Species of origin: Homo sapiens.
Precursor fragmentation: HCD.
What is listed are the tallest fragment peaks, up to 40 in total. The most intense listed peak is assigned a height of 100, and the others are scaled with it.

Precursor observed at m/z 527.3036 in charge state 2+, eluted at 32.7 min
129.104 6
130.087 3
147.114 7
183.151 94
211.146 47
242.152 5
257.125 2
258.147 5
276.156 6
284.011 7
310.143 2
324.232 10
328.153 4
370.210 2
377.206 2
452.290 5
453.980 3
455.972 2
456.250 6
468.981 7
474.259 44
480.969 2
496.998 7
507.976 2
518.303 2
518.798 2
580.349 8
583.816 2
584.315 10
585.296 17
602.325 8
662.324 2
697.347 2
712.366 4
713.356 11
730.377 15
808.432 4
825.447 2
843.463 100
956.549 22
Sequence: PILQQPTEK [0.99]
Chemical formula: C47H80N12O15; Calculated mass: 1052.5866 Da; Species: Homo sapiens; Measured neutral mass: 1052.593 Da
Assignments: 129.104 (y1-H2O); 130.087 (y1-NH3); 147.114 (y1); 183.151 (a2); 211.146 (b2); 242.152 (internal LQ); 257.125 (internal QQ); 258.147 (y2-H2O); 276.156 (y2); 310.143 (internal PTE-H2O); 324.232 (b3); 328.153 (internal PTE); 370.210 (internal LQQ); 377.206 (y3); 452.290 (b4); 456.250 (y4-H2O); 474.259 (y4); 518.303 (precursor-H2O++); 580.349 (b5); 585.296 (y5-NH3); 602.325 (y5); 712.366 (y6-H2O); 713.356 (y6-NH3); 730.377 (y6); 825.447 (y7-H2O); 843.463 (y7); 956.549 (y8)